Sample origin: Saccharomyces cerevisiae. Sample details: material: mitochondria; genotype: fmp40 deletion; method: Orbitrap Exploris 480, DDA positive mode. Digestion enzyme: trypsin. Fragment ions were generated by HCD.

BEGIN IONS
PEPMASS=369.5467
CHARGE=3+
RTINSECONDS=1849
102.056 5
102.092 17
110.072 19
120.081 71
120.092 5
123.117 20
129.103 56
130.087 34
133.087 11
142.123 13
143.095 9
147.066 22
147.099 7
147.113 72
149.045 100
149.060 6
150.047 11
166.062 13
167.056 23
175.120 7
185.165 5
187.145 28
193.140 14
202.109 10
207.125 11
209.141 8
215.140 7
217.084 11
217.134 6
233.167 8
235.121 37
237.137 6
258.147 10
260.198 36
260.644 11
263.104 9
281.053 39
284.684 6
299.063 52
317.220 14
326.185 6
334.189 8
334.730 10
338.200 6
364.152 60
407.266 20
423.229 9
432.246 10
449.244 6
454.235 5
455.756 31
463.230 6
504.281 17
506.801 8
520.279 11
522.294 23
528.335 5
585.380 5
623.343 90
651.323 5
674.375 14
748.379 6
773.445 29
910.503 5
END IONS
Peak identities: 147.113 y(1) | 129.103 y(1)-H2O | 260.198 y(2) | 130.087 y(1)-NH3 | 455.756 y(8)++ | 773.445 y(7) | 110.072 immonium H | 504.281 y(9)++ | 317.220 y(3) | 674.375 y(6) | 432.246 y(4) | 334.189 b(3) | 463.230 internal PHVE | 217.134 b(4)++ | 338.200 b(6)++ | 102.056 immonium E | 910.503 y(8)
Call: VPHVEIN[Deamidated]GIK, probability 99%
Modifications: deamidation on N7 | Molecular formula: C50H83N13O15 | Backbone bonds with an ion: 8 of 9 | Organism: Saccharomyces cerevisiae | Order not shown by the fragments: E5-I6